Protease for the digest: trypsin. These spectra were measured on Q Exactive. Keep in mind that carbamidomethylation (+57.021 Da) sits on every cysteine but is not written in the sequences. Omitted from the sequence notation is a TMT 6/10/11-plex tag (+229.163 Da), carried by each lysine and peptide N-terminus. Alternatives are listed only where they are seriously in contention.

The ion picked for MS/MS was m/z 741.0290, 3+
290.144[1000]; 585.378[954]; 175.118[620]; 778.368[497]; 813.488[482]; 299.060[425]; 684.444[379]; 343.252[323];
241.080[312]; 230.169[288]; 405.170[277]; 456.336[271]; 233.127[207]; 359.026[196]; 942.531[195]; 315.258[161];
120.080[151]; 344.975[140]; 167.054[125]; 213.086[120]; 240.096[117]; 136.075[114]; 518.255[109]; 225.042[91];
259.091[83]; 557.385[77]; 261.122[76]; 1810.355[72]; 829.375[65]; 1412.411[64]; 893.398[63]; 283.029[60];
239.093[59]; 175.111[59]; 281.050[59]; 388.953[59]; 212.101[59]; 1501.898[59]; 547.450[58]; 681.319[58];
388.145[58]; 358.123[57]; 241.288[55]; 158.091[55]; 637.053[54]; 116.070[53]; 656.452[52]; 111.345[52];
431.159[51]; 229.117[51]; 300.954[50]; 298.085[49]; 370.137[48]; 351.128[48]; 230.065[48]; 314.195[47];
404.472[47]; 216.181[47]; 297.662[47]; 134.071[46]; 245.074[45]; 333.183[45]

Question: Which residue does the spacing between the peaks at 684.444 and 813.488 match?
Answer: They sit 129.044 apart, and that matches glutamate (E) (residue mass 129.043).

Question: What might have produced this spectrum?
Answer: IIEVEEEQEDPYLN[+0.9840]DR
Estimated probability: 99%

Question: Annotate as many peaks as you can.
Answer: 136.075 immonium Y | 158.091 y1-NH3 | 175.118 y1 | 213.086 internal-DP | 229.117 internal-EV | 230.169 tag ion | 233.127 internal-PY-CO | 241.080 internal-EE-H2O | 245.074 internal-ED | 259.091 internal-EE | 261.122 internal-PY | 290.144 y2 | 315.258 a1 | 343.252 b1 | 388.145 y3-NH3 | 405.170 y3 | 456.336 b2 | 518.255 y4 | 557.385 a3 | 585.378 b3 | 656.452 a4 | 681.319 y5 | 684.444 b4 | 778.368 y6 | 813.488 b5 | 893.398 y7 | 942.531 b6

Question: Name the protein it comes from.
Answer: Fibulin-1 (FBLN1, P23142), residues 164 to 179.

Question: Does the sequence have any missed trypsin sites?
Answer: No missed cleavages.

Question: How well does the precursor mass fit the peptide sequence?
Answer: Calculation gives m/z 741.0285, hence an error of +0.7 ppm.

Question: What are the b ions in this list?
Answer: b1, b2, b3, b4, b5 and b6.